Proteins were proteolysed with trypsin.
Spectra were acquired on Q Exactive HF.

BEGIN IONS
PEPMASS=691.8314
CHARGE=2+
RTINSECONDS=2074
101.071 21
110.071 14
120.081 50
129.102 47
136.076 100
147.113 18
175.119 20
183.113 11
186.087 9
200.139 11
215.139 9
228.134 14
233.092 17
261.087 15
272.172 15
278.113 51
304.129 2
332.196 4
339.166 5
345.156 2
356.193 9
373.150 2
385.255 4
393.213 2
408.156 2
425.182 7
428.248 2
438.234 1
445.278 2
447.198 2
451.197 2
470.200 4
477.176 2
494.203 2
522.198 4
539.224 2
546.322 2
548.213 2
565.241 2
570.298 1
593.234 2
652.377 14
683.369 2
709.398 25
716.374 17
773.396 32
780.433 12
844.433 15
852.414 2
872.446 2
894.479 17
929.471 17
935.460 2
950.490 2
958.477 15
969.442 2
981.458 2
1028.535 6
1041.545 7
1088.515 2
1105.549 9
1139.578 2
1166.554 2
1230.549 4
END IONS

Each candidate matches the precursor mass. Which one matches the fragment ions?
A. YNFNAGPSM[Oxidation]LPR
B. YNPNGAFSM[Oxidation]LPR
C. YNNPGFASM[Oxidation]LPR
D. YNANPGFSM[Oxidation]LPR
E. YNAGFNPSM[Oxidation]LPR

It's A: YNFNAGPSM[Oxidation]LPR. Matched fragment ions of the b and y series: 11 for A, 5 for B, 5 for C, 5 for D and 6 for E.

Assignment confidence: 99%
Peak assignments:
  120.081 imm(F)
  136.076 imm(Y)
  175.119 y1
  186.087 int. NA
  261.087 b2-17
  272.172 y2
  278.113 b2
  385.255 y3
  408.156 b3-17
  425.182 b3
  447.198 int. NFNA
  522.198 b4-17
  539.224 b4
  593.234 b5-17
  652.377 y6-64
  709.398 y7-64
  716.374 y6
  773.396 y7
  780.433 y8-64
  844.433 y8
  894.479 y9-64
  958.477 y9
  1041.545 y10-64
  1088.515 y10-17
  1105.549 y10